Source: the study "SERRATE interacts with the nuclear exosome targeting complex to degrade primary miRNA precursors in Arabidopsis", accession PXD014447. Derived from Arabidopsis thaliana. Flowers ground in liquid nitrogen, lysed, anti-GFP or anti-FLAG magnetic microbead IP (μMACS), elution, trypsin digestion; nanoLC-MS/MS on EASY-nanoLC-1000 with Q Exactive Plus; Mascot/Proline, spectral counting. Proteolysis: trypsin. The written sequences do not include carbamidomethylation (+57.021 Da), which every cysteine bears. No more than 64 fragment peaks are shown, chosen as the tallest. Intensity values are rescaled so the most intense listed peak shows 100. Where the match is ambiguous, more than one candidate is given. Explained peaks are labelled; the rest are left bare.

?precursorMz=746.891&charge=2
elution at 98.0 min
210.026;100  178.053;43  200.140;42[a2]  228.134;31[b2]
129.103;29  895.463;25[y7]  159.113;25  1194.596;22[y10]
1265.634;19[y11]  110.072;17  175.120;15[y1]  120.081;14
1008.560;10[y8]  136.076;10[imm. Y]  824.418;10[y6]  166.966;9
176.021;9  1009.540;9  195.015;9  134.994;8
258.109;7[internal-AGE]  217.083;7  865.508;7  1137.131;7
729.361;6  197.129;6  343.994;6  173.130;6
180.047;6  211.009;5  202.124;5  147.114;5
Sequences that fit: {"NLAGEIAQEYTKR": 0.99}
Mods: none | Calculated monoisotopic mass: 1491.7682 Da | Intensity explained: 36% | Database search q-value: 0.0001 | Protein's organism: Arabidopsis thaliana | Order not shown by the fragments: N1-L2, G4-E5, Q8-K12